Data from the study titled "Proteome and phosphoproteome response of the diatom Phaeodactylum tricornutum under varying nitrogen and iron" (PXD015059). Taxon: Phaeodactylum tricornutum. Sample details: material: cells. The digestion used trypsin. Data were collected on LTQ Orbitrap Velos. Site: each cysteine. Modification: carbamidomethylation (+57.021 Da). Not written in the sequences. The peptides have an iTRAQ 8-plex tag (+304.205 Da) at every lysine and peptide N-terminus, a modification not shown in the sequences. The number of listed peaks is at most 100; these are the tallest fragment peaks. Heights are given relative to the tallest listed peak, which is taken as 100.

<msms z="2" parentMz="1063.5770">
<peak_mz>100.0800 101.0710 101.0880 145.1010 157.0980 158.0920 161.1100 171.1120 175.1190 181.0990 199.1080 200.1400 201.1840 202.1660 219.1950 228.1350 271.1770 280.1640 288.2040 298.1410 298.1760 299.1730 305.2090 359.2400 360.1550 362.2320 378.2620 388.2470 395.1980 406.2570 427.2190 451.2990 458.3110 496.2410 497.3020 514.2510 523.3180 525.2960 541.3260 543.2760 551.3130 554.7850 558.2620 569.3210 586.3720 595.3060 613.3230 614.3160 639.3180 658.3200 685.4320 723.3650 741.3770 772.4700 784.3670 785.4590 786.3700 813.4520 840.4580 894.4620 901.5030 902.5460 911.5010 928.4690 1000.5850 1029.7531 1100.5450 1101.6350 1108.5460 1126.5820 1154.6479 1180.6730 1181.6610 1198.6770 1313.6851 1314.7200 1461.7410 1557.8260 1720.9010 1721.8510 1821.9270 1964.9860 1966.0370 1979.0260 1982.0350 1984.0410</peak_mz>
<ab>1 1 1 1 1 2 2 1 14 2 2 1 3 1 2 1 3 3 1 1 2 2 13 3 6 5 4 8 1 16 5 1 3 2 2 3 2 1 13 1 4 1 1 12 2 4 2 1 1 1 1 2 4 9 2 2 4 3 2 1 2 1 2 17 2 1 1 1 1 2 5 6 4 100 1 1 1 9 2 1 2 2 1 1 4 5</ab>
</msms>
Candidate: TYPFDPTVESVQVALR (99%)
Mods: only the fixed ones
Mass error: +1.5 ppm
Explained intensity: 72%
Backbone bonds with an ion: 14 of 15
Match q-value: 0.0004
Protein's organism: Phaeodactylum tricornutum
Observed mass: 2125.139 Da
Residues the ladder does not order: P3-F4
Marked peaks:
m/z 101.07: imm. Q
m/z 158.09: y1-NH3
m/z 171.11: int VA
m/z 175.12: y1
m/z 181.10: int PT-H2O
m/z 199.11: int PT
m/z 200.14: int VQ-CO
m/z 228.14: int VQ
m/z 271.18: y2-NH3
m/z 280.16: int PTV-H2O
m/z 288.20: y2
m/z 298.18: int PTV
m/z 299.17: int QVA
m/z 359.24: y3
m/z 360.16: int PFD
m/z 378.26: a1
m/z 406.26: b1
m/z 427.22: int PTVE
m/z 458.31: y4
m/z 514.25: int PTVES
m/z 541.33: a2
m/z 551.31: y10++
m/z 569.32: b2
m/z 586.37: y5
m/z 613.32: int PTVESV
m/z 685.43: y6
m/z 772.47: y7
m/z 813.45: b4
m/z 901.50: y8
m/z 928.47: b5
m/z 1000.59: y9
m/z 1101.64: y10
m/z 1108.55: b7-H2O
m/z 1126.58: b7
m/z 1180.67: y11-H2O
m/z 1181.66: y11-NH3
m/z 1198.68: y11
m/z 1313.69: y12
m/z 1557.83: y14
m/z 1720.90: y15
m/z 1821.93: b14-NH3